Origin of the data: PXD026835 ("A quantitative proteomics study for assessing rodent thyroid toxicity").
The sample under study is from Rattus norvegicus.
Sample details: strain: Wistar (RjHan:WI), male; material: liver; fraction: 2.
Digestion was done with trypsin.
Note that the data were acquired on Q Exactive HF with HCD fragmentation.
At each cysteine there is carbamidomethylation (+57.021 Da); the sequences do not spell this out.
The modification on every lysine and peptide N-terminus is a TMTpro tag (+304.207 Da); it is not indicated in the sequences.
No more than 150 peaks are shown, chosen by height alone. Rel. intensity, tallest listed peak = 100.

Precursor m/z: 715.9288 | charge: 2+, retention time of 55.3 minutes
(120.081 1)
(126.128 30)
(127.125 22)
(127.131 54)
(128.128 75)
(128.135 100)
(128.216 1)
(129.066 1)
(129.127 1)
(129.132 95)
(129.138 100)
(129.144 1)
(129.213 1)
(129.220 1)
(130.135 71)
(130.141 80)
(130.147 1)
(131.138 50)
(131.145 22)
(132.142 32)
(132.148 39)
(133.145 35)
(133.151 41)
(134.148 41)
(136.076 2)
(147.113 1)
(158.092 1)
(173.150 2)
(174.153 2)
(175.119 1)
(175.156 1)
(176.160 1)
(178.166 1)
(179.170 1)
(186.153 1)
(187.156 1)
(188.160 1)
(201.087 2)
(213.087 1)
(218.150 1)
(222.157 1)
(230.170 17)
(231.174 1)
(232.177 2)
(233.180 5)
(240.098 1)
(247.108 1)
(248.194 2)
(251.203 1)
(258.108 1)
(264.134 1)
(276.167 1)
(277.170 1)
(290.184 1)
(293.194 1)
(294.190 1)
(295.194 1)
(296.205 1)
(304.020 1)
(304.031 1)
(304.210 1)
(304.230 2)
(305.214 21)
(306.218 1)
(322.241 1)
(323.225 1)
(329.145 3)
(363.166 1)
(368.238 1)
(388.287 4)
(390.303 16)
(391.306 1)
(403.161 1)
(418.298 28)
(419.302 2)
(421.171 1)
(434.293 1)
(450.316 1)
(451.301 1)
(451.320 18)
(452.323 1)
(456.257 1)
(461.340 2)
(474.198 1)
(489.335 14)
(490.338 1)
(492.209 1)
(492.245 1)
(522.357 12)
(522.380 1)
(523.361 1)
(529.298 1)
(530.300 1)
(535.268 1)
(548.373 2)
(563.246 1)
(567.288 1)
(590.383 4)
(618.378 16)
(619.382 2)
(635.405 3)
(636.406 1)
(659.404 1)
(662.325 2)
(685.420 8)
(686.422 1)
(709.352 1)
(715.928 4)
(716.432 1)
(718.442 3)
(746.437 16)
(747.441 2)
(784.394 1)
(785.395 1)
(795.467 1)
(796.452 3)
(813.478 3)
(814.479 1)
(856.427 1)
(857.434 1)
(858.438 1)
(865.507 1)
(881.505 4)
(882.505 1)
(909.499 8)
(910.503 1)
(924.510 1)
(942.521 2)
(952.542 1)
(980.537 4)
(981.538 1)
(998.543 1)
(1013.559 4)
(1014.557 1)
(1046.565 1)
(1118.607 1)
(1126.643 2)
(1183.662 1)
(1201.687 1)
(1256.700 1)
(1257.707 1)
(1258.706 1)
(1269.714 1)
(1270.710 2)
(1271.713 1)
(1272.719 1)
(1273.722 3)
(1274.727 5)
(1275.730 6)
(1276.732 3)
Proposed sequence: LAEQYAK
Confidence: 99%
PTMs: only the fixed ones | Bonds covered: 6 of 6 | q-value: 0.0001 | Source protein: Ornithine transcarbamylase, mitochondrial (Otc, P00481) | Organism: Rattus norvegicus
Peaks accounted for:
reporter ion: 128.135
reporter ion: 129.138
reporter ion: 129.132
reporter ion: 130.141
reporter ion: 128.128
reporter ion: 130.135
reporter ion: 127.131
reporter ion: 131.138
reporter ion: 134.148
reporter ion: 133.151
reporter ion: 132.148
reporter ion: 133.145
reporter ion: 132.142
reporter ion: 126.128
b1: 418.298
reporter ion: 127.125
reporter ion: 131.145
tag ion: 305.214
y1: 451.320
a1: 390.303
b3: 618.378
b4: 746.437
b2: 489.335
y2: 522.357
y3: 685.420
b5: 909.499
b6: 980.537
a5: 881.505
y6: 1013.559
precursor++: 715.928
a3: 590.383
a4: 718.442
y4: 813.478
int AEQ: 329.145
y4-NH3: 796.452
y5: 942.521
a2: 461.340
Imm-Y: 136.076
b4 M+1: 747.441
b1 M+1: 419.302
b3 M+1: 619.382
int AE: 201.087
b5 M+1: 910.503
int EQ: 258.108
int AEQY: 492.209
y1 M+1: 452.323
precursor++ M+1: 716.432
y5-H2O: 924.510
int EQ-H2O: 240.098
a6: 952.542
b6 M+1: 981.538
a1 M+1: 391.306
y3 M+1: 686.422
b2 M+1: 490.338
int EQY-H2O: 403.161
int QYA: 363.166
y4-H2O: 795.467
a5 M+1: 882.505
tag ion M+1: 306.218
y2 M+1: 523.361
y4 M+1: 814.479
y6 M+1: 1014.557
int EQY: 421.171
y1-NH3: 434.293
reporter ion: 129.127
reporter ion: 130.147
reporter ion: 129.144